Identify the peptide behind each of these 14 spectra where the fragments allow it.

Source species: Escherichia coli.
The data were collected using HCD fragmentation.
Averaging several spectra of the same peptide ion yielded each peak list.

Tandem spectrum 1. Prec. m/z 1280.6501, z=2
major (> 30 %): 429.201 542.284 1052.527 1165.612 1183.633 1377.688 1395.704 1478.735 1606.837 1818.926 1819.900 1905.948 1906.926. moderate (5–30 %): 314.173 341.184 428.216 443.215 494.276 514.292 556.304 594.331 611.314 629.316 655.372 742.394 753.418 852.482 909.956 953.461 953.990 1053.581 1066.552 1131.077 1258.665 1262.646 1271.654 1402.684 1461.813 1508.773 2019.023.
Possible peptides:
1) VEAEIISPDKTPDLPNFAETFAR (high)
Fragment ions: 1377.688: y12, 1818.926: y16, 1165.612: y10, 1905.948: y17, 1819.900: y16 isotope, 1395.704: b13, 542.284: b5, 1606.837: y14, 1906.926: y17 isotope, 1478.735: y13, 429.201: b4, 1052.527: y9, 1183.633: b11, 953.461: y17 2+, 1271.654: p-H2O 2+, 909.956: y16 2+, 2019.023: y18, 1066.552: y19 2+, 341.184: internal PDK, 443.215: internal EAEI, 428.216: internal SPDK, 494.276: y4, 655.372: b6, 1131.077: y20 2+, 514.292: a5, 1262.646: b12-H2O, 742.394: b7, 1508.773: b14, 314.173: internal AEI

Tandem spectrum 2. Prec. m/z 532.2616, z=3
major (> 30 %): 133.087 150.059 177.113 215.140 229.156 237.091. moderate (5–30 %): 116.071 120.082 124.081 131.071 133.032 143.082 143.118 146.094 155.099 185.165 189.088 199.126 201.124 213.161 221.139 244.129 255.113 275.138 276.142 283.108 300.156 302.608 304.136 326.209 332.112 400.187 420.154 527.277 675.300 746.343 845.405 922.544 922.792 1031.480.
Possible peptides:
1) VLDDTMAVADILTSM (high)
Fragment ions: 150.059: y1, 237.091: y2, 185.165: a2, 304.136: internal TMA, 746.343: b7, 300.156: internal ADI, 213.161: b2, 332.112: internal DDT, 675.300: b6, 845.405: b8, 1031.480: b10

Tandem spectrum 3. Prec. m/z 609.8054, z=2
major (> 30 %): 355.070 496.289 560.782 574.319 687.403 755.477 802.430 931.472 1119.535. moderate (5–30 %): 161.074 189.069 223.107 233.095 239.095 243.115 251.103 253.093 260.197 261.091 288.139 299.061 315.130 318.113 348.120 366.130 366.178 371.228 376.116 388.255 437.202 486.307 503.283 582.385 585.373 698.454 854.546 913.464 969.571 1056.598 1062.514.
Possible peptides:
1) VGMEDLADQIK (high)
Fragment ions: 802.430: y7, 1119.535: y10, 931.472: y8, 574.319: y5, 687.403: y6, 503.283: y4, 1062.514: y9, 261.091: internal ME, 913.464: y8-H2O, 388.255: y3, 161.074: internal GM-CO, 189.069: internal GM, 233.095: internal ME-CO, 288.139: b3, 376.116: internal MED, 315.130: internal ADQ, 260.197: y2, 371.228: y3-NH3, 318.113: internal GME

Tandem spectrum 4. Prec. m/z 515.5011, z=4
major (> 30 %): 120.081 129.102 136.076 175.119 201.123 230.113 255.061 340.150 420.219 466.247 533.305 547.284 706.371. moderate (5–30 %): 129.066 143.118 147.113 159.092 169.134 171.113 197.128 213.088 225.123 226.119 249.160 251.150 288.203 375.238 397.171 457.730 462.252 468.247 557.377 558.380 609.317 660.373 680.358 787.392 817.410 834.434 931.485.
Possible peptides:
1) VEVETPEENTGDVIGDLSR (fairly high)
Fragment ions: 466.247: y9 2+, 547.284: y5, 175.119: y1, 201.123: a2, 375.238: y3, 931.485: y9, 660.373: y6, 457.730: y9-NH3 2+

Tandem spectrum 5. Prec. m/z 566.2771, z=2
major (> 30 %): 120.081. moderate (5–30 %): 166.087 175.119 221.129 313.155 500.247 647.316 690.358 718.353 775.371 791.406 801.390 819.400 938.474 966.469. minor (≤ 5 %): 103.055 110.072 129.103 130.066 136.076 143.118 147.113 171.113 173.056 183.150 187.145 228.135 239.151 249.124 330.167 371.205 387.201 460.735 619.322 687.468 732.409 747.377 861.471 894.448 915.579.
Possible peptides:
1) VRDEFATFF (high)
Fragment ions: 120.081: F immonium, 801.390: b7-H2O, 166.087: y1, 819.400: b7, 938.474: a8, 791.406: a7, 313.155: y2, 718.353: b6, 647.316: b5, 221.129: internal TF-CO, 690.358: a6, 500.247: b4, 966.469: b8, 249.124: internal TF, 239.151: b2-NH3, 371.205: b3, 619.322: a5

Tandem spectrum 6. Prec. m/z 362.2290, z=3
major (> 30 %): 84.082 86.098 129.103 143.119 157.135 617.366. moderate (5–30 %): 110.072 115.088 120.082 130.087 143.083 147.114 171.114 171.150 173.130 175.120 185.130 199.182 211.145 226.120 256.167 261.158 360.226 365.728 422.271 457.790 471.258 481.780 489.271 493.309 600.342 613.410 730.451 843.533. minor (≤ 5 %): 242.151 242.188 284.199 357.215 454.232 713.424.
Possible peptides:
1) VAALIKEVNK (high)
Fragment ions: 86.098: L/I immonium, 129.103: y1-H2O, 157.135: internal AL-CO, 143.119: a2, 84.082: K-NH3 immonium, 617.366: y5, 493.309: y9 2+, 730.451: y6, 147.114: y1, 256.167: internal AAL, 457.790: y8 2+, 171.114: b2, 115.088: internal AA-CO, 185.130: internal AL, 422.271: y7 2+, 489.271: y4, 143.083: internal AA, 130.087: y1-NH3, 261.158: y2, 360.226: y3, 365.728: y6 2+, 843.533: y7, 471.258: y4-H2O, 600.342: y5-NH3, 242.188: internal IK, 242.151: b3, 713.424: y6-NH3, 357.215: y6-NH3 2+

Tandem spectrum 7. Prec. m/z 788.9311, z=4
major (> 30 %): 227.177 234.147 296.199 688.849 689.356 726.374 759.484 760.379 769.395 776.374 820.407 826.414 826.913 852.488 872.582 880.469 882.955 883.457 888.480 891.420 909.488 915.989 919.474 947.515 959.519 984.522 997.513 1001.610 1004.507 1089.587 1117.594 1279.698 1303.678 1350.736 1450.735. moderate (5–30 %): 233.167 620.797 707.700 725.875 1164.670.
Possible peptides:
1) VTLLATTMAVALHAPITFAAEAAKPATAADSK (fairly high)
Fragment ions: 296.199: b3-H2O, 760.379: y8, 1117.594: y23-NH3 2+, 909.488: y28 3+, 984.522: y20 2+, 234.147: y2, 880.469: y18 2+, 959.519: y10, 915.989: y19 2+, 888.480: y9

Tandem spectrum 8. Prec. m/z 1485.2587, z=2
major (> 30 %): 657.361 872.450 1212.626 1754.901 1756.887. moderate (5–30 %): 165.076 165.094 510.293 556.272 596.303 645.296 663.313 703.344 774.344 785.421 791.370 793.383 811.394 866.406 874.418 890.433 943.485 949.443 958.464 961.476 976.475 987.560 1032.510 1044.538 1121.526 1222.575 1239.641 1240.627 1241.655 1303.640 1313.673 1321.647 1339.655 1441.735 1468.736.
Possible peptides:
1) VGN(deam)ISGIASVDDQVKTATPATASQFYTVK (fairly high)
Fragment ions: 1212.626: y11, 872.450: y7, 657.361: y5, 1240.627: y24-H2O 2+, 943.485: y8, 785.421: y6, 1313.673: y12, 510.293: y4, 1044.538: y9, 1468.736: y14-NH3, 556.272: internal PATASQ, 1303.640: b26-NH3 2+

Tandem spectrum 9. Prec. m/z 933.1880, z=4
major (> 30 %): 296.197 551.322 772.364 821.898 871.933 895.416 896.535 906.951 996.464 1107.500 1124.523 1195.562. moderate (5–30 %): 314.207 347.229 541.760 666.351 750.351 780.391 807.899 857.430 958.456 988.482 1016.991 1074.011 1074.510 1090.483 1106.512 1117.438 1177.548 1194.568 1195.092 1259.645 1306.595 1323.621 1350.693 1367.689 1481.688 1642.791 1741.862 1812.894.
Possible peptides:
1) VTLLGDYAHTHGYDVVAYGN(deam)TGTQAQTDNDGFLSK (high)
Fragment ions: 996.464: y9, 1195.562: y11, 296.197: b3-H2O, 906.951: b17 2+, 1124.523: y10, 772.364: b14 2+, 821.898: b15 2+, 895.416: y8, 1107.500: y10-NH3, 551.322: y5, 780.391: y7, 347.229: y3, 1074.510: b20 2+, 314.207: b3, 988.482: b18 2+, 1306.595: y12-NH3, 1106.512: y10-H2O, 1741.862: b16, 1016.991: b19 2+, 1177.548: y11-H2O, 1323.621: y12, 666.351: y6, 750.351: b21 3+, 1812.894: b17, 1642.791: b15, 1481.688: y14

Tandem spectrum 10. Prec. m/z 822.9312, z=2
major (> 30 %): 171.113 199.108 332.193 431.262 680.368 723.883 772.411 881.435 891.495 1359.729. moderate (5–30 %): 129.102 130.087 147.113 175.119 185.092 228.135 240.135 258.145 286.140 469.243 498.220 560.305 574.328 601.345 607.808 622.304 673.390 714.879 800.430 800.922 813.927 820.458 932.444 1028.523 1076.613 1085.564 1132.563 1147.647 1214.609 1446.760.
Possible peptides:
1) VQLTATVSEN(deam)QLGQR (fairly high)
Fragment ions: 813.927: p-H2O 2+, 228.135: b2, 175.119: y1, 932.444: y8, 601.345: y5, 1132.563: y10

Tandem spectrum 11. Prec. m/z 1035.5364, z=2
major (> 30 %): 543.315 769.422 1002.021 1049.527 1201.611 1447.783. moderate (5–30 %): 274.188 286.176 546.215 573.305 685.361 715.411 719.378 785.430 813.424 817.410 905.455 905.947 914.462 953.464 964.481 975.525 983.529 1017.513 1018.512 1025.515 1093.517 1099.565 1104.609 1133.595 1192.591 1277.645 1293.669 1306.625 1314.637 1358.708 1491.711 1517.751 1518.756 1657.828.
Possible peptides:
1) VSYFAQQLGTPYPISDKR (low)
Fragment ions: 1133.595: y10, 975.525: y8, 1192.591: b11, 715.411: y6

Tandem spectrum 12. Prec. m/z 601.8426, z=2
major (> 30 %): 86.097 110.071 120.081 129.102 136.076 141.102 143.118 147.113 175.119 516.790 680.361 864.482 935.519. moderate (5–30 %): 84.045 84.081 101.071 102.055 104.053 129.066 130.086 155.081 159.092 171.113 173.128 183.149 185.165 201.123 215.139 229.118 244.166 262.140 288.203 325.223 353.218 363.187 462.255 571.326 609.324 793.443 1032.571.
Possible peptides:
1) VAPAALAFVSEK (high)
Fragment ions: 86.097: L/I immonium, 120.081: F immonium, 129.102: y1-H2O, 864.482: y8, 516.790: y10 2+, 143.118: a2, 147.113: y1, 680.361: y6, 935.519: y9, 363.187: y3, 171.113: b2, 84.081: K-NH3 immonium, 130.086: y1-NH3, 793.443: y7, 609.324: y5, 353.218: internal PAAL, 462.255: y4, 102.055: E immonium, 84.045: E-H2O immonium, 1032.571: y10, 571.326: internal PAALAF

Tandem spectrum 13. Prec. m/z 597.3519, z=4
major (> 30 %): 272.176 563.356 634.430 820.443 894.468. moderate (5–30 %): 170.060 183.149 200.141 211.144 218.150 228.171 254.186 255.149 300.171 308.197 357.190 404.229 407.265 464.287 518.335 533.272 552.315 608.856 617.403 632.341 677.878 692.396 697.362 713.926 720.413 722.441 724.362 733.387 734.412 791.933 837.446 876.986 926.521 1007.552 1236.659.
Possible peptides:
1) VKPPIVIGDISRPAPITVEWAK (high)
Fragment ions: 820.443: y15 2+, 634.430: b6, 876.986: y16 2+, 733.387: y6, 407.265: internal PPIV, 308.197: b3-NH3, 404.229: y3, 791.933: y14 2+, 218.150: y2, 617.403: b6-NH3, 533.272: y4, 632.341: y5, 677.878: y12 2+, 720.413: y20 3+, 722.441: b14 2+, 518.335: b5-NH3, 200.141: y2-H2O, 713.926: b14-NH3 2+, 926.521: y17 2+, 228.171: b2, 211.144: b2-NH3

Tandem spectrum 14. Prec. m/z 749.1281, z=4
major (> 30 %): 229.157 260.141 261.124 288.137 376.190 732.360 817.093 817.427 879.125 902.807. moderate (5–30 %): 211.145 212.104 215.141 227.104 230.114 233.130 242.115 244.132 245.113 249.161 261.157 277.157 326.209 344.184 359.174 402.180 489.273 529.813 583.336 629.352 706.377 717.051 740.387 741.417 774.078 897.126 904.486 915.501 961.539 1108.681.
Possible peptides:
1) TWAWETAFDQIREVSDREFAAVPIR (fairly high)
Fragment ions: 902.807: y23 3+, 879.125: y22 3+, 817.427: y21 3+ isotope, 260.141: a2, 288.137: b2, 817.093: y21 3+, 774.078: y20 3+, 529.813: y9 2+, 359.174: b3, 629.352: y16 3+, 211.145: internal PI